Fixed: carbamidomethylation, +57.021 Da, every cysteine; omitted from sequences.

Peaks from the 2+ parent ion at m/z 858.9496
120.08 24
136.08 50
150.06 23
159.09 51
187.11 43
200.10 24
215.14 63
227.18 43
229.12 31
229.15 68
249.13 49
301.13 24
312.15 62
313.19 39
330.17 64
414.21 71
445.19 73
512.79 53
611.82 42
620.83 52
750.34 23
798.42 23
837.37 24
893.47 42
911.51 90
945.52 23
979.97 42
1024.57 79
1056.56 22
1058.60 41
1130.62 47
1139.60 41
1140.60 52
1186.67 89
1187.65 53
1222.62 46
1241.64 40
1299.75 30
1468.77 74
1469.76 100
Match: HYLPLSSILDTLDVM
Assignment confidence: very high, 99%
Chemical formula: C78H125N17O24S | Explained intensity: 55% | Cleavages seen: 9 of 14 | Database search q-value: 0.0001 | Organism: Homo sapiens | Residues whose order the peaks leave open: H1-Y2, P4-S7, L12-D13
Identified fragments:
- 136.08: immonium Y
- 150.06: y1
- 249.13: y2
- 301.13: b2
- 312.15: internal LDT-H2O
- 330.17: internal LDT
- 414.21: b3
- 445.19: internal DTLD
- 512.79: b9++
- 611.82: b11-H2O++
- 620.83: b11++
- 798.42: b7
- 893.47: b8-H2O
- 911.51: b8
- 1024.57: b9
- 1139.60: b10
- 1140.60: b10 M+1
- 1468.77: b13
- 1469.76: b13 M+1

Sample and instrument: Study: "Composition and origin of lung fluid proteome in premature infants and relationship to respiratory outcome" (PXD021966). The analysed material came from Homo sapiens. Digestion enzyme: trypsin. Instrument: Q Exactive; fragmentation: HCD.